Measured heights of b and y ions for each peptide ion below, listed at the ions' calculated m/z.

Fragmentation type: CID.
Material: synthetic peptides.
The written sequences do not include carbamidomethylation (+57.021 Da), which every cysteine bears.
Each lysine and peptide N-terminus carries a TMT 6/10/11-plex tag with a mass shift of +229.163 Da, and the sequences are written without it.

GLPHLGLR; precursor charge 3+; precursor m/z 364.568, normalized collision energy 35
175.119 (4.0) y1
229.658 (2.0) y4^2
287.192 (1.0) b1
288.203 (2.0) y2
298.187 (2.0) y5^2
317.697 (100.0) b4^2
345.224 (54.0) y3
346.714 (14.0) y6^2
374.239 (8.0) b5^2
400.276 (38.0) b2
402.750 (6.0) b6^2
458.309 (75.0) y4
459.292 (22.0) b7^2
497.328 (30.0) b3
595.367 (6.0) y5
634.387 (6.0) b4

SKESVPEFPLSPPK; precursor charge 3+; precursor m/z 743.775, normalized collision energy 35
285.694 (11.0) y3^2
329.210 (2.0) y4^2
376.276 (30.0) y1
402.255 (6.0) b3^2
434.279 (11.0) y6^2
445.771 (12.0) b4^2
473.328 (20.0) y2
495.305 (30.0) b5^2
507.813 (10.0) y7^2
543.832 (3.0) b6^2
570.381 (91.0) y3
572.334 (2.0) y8^2
608.353 (38.0) b7^2
620.861 (15.0) y9^2
657.413 (43.0) y4
681.887 (100.0) b8^2
730.414 (16.0) b9^2
770.497 (9.0) y5
786.956 (33.0) b10^2
803.503 (1.0) b3
830.472 (57.0) b11^2
867.550 (59.0) y6
890.535 (3.0) b4
989.603 (37.0) b5
1014.619 (7.0) y7
1143.661 (2.0) y8
1215.698 (8.0) b7
1240.714 (10.0) y9
1362.767 (17.0) b8
1659.936 (3.0) b11

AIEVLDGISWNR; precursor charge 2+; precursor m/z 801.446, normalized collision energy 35
301.207 (8.0) b1
414.291 (7.0) b2
475.241 (1.0) y3
543.334 (22.0) b3
562.273 (5.0) y4
594.804 (3.0) y10^2
642.402 (14.0) b4
675.357 (2.0) y5
732.379 (100.0) y6
755.486 (11.0) b5
847.406 (7.0) y7
870.513 (78.0) b6
927.535 (10.0) b7
960.490 (12.0) y8
1040.619 (8.0) b8
1059.558 (14.0) y9
1127.651 (5.0) b9
1188.601 (11.0) y10
1301.685 (8.0) y11
1427.773 (3.0) b11

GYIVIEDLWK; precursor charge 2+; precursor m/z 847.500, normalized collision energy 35
287.192 (8.0) b1
376.276 (32.0) y1
450.255 (38.0) b2
562.355 (32.0) y2
563.339 (59.0) b3
566.334 (2.0) y7^2
662.407 (65.0) b4
675.439 (100.0) y3
775.492 (31.0) b5
790.466 (33.0) y4
904.534 (24.0) b6
919.509 (34.0) y5
1019.561 (99.0) b7
1032.593 (46.0) y6
1131.661 (47.0) y7
1132.645 (46.0) b8
1244.745 (19.0) y8
1318.724 (12.0) b9
1407.808 (6.0) y9

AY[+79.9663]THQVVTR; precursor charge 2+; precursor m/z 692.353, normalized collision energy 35
237.655 (3.0) y4^2
276.167 (17.0) y2
301.207 (17.0) b1
301.685 (5.0) y5^2
370.214 (1.0) y6^2
375.235 (35.0) y3
391.675 (8.0) b4^2
420.738 (7.0) y7^2
455.705 (44.0) b5^2
474.303 (57.0) y4
505.239 (54.0) b6^2
542.253 (9.0) y8^2
544.237 (17.0) b2
554.773 (62.0) b7^2
602.362 (35.0) y5
605.297 (49.0) b8^2
645.285 (100.0) b3
739.421 (29.0) y6
782.344 (32.0) b4
840.469 (16.0) y7
910.402 (51.0) b5
1009.471 (45.0) b6
1083.498 (20.0) y8
1108.539 (31.0) b7
1209.587 (29.0) b8

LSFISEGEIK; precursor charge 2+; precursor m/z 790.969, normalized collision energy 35
343.254 (28.0) b1
376.276 (42.0) y1
402.737 (6.0) y5^2
430.286 (29.0) b2
489.360 (48.0) y2
576.329 (4.0) y8^2
577.355 (56.0) b3
618.402 (7.0) y3
675.424 (73.0) y4
690.439 (60.0) b4
777.471 (22.0) b5
804.466 (19.0) y5
891.498 (100.0) y6
906.513 (44.0) b6
963.535 (11.0) b7
1004.583 (44.0) y7
1092.578 (60.0) b8
1151.651 (30.0) y8
1205.661 (35.0) b9
1238.683 (67.0) y9

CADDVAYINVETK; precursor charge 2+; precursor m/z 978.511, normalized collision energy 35
376.276 (21.7) y1
390.201 (13.0) b1
461.238 (8.7) b2
477.323 (26.1) y2
576.265 (52.2) b3
606.366 (17.4) y3
690.882 (4.3) y10^2
691.292 (100.0) b4
705.434 (13.0) y4
790.360 (39.1) b5
819.477 (43.5) y5
861.397 (43.5) b6
932.561 (52.2) y6
1024.461 (43.5) b7
1095.625 (34.8) y7
1137.545 (34.8) b8
1166.662 (47.8) y8
1251.588 (21.7) b9
1265.730 (73.9) y9
1350.656 (21.7) b10
1380.757 (56.5) y10
1479.699 (26.1) b11
1495.784 (8.7) y11
1566.821 (13.0) y12
1580.746 (8.7) b12